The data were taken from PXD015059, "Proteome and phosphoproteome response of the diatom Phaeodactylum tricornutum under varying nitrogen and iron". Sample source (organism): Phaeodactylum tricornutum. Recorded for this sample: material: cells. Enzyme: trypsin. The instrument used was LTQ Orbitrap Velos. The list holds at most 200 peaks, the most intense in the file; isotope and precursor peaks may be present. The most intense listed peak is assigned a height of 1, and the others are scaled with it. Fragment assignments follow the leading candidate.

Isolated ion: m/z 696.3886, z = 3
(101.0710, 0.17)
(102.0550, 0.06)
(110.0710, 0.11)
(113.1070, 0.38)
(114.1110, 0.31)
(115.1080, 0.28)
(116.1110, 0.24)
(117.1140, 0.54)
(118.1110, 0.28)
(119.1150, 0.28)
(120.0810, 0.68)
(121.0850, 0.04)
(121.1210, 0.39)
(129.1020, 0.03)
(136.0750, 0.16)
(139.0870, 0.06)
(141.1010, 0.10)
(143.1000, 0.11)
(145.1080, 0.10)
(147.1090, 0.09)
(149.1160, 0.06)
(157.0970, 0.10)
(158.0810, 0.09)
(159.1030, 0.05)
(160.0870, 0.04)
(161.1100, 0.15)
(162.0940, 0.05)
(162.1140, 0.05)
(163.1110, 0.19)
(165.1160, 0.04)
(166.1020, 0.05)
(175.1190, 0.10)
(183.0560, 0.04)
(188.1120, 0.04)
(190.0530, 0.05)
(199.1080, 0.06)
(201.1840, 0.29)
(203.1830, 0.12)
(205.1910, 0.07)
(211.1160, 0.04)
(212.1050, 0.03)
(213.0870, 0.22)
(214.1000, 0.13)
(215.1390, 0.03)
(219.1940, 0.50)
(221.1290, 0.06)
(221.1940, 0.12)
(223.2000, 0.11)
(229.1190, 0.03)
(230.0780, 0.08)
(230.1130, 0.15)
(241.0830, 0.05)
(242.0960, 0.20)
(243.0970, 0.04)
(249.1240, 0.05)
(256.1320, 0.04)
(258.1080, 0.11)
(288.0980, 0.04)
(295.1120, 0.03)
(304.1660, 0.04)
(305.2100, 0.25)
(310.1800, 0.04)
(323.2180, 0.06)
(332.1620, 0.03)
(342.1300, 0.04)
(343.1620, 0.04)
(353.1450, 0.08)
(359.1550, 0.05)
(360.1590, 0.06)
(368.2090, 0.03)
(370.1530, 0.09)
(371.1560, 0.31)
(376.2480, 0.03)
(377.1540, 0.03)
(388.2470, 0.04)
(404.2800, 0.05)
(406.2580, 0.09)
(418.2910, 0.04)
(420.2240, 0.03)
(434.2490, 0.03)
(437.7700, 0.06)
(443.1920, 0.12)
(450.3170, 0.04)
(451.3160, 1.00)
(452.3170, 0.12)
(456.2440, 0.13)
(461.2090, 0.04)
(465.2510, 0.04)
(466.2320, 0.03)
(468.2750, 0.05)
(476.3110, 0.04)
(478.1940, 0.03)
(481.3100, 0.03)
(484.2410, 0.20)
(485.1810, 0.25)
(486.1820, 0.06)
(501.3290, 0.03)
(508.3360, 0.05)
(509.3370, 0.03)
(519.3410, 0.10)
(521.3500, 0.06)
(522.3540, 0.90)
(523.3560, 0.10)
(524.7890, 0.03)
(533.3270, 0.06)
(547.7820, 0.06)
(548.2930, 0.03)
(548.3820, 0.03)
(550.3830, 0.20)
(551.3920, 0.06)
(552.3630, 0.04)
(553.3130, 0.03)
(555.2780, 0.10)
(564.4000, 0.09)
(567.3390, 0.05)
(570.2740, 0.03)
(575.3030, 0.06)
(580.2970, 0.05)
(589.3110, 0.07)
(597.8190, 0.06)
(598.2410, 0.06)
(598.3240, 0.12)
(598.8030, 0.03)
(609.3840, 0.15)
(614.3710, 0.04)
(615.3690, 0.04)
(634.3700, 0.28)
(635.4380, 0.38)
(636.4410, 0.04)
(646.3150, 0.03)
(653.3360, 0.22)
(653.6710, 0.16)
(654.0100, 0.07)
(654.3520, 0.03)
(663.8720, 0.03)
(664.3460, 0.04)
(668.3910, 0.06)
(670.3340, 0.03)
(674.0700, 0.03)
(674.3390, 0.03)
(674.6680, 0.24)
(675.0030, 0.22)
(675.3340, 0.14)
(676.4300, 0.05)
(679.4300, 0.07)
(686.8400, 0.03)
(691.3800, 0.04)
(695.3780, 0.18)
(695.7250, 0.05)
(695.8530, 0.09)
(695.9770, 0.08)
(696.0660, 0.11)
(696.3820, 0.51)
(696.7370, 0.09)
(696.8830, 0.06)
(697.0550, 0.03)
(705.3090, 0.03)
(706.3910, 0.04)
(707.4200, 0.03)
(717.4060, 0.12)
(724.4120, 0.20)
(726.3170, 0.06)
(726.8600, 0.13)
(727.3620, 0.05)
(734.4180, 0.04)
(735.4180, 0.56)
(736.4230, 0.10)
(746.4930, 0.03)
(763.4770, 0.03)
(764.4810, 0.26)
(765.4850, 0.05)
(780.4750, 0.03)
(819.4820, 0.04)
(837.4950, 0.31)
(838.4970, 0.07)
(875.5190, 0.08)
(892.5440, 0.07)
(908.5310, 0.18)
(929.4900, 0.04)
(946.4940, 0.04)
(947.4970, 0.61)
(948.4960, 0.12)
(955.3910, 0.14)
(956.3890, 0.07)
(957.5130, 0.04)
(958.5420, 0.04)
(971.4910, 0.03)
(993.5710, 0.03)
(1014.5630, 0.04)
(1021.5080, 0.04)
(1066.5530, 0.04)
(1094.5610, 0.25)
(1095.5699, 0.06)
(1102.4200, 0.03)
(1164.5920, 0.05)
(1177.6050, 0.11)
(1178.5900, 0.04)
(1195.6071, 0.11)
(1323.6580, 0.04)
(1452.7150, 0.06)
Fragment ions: 451.3160 (y1 +K[iTRAQ8plex]) | 522.3540 (y2 +A) | 635.4380 (y3 +I) | 764.4810 (y4 +E) | 892.5440 (y5 +Q) | 406.2580 (b1 +[iTRAQ8plex]-T) | 519.3410 (b2 +I) | 634.3700 (b3 +D) | 735.4180 (b4 +T) | 947.4970 (b6 +PD) | 1094.5610 (b7 +F) | 1195.6071 (b8 +T) | 1323.6580 (b9 +Q) | 1452.7150 (b10 +E) | 875.5190 (y5-17) | 437.7700 (y5-18^2) | 501.3290 (b2-18) | 717.4060 (b4-18) | 929.4900 (b6-18) | 1177.6050 (b8-18) | 707.4200 (a4) | 696.3820 (prec^3) | 359.1550 (int TQE) | 101.0710 (immonium Q) | 102.0550 (immonium E) | 305.2100 (intact tag) | 113.1070 (reporter) | 114.1110 (reporter) | 115.1080 (reporter) | 116.1110 (reporter) | 117.1140 (reporter) | 118.1110 (reporter) | 119.1150 (reporter) | 121.1210 (reporter) | 452.3170 (y1 M+1) | 523.3560 (y2 M+1) | 636.4410 (y3 M+1) | 736.4230 (b4 M+1) | 765.4850 (y4 M+1) | 948.4960 (b6 M+1) | 1095.5699 (b7 M+1)
Proposed sequence: [iTRAQ8plex]-TIDTPDFTQEIAK[iTRAQ8plex]
Probability: 0.99
Next best: none found
Molecular formula: C79[13C]14H151N21[15N]2O30
Intensity explained: 42%
Protein match: Fatty acid desaturase domain-containing protein (PTTT1_LOCUS33517, A0A8J9T9M3)